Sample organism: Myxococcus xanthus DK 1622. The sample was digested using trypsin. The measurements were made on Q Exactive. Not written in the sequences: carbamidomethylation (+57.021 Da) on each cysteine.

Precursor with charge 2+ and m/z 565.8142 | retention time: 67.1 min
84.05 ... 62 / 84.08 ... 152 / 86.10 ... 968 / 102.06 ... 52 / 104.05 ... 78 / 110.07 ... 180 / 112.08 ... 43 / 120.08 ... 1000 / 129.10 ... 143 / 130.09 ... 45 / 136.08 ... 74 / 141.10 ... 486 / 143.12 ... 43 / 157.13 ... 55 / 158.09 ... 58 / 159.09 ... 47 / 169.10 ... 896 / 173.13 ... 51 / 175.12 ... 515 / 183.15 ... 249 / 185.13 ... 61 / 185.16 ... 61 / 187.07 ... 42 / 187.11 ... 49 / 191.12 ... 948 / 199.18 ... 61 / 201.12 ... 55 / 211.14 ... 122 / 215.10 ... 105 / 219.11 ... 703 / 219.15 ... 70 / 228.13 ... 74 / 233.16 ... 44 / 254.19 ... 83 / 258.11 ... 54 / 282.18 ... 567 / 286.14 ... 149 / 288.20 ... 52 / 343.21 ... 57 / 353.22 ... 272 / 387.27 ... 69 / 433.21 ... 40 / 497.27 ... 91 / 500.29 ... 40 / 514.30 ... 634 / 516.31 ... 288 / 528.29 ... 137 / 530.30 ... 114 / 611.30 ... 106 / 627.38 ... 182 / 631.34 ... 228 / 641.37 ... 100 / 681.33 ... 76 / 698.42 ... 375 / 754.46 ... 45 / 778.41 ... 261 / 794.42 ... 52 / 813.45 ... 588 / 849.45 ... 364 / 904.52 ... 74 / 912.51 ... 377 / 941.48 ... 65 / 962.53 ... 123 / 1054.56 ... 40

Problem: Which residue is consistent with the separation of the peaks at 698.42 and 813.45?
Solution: Gap: 115.03 | Match: aspartate (D) | Residue mass: 115.03

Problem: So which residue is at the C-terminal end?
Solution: Arginine, written R.

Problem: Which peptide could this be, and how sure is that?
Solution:
1. AFVDALPLER, 99%

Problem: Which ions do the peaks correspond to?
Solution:
175.12	y1
514.30	y4
627.38	y5
698.42	y6
813.45	y7
912.51	y8
530.30	y9²⁺
219.11	b2
433.21	b4
158.09	y1-NH3
497.27	y4-NH3
191.12	a2
157.13	AL-CO internal
183.15	LP-CO internal
185.13	AL internal
187.07	DA internal
187.11	VD-CO internal
211.14	LP internal
215.10	VD internal
282.18	ALP internal
286.14	VDA internal
84.05	Imm-E-H2O
86.10	Imm-L/I
102.06	Imm-E
120.08	Imm-F
Further peaks fit a co-eluting peptide: RPNSPELFLLNAPAR (3+), giving y3 343.21, y5 528.29, y6 641.37, b6 681.33, y7 754.46, b7 794.42, b8 941.48